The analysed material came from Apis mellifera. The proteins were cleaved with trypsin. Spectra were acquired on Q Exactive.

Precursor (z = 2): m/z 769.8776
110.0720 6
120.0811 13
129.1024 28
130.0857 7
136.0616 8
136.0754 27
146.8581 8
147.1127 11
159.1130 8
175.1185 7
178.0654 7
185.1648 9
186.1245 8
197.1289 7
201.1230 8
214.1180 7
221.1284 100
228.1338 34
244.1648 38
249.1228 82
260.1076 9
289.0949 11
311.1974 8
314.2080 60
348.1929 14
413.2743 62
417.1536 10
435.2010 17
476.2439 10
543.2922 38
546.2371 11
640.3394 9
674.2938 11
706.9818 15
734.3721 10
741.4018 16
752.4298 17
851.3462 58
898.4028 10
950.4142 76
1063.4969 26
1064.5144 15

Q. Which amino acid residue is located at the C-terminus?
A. Lysine, written K.

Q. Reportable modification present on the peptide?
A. Yes, namely carbamidomethylation on C7 and carbamidomethylation on C10.

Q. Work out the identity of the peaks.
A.
147.11  y1 +K
435.20  y3 +C(cam)Q
851.35  y6 +C(cam)QQ
950.41  y7 +V
1063.50  y8 +I
249.12  b2 +TF
348.19  b3 +V
476.24  b4 +Q
129.10  y1-H2O
130.09  y1-NH3
546.24  y4-NH3
674.29  y5-NH3
221.13  a2
228.13  internal VQ
260.11  internal VC(cam)
289.09  internal C(cam)Q
417.15  internal C(cam)QQ
120.08  immonium F

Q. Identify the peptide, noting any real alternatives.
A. TFVQIVC(cam)QQC(cam)QK (confidence 99%)

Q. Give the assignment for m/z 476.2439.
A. m/z 476.2439, ion b4, the first 4 residues (TFVQ), charge 1+.

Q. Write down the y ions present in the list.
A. y1, y3, y6, y7 and y8.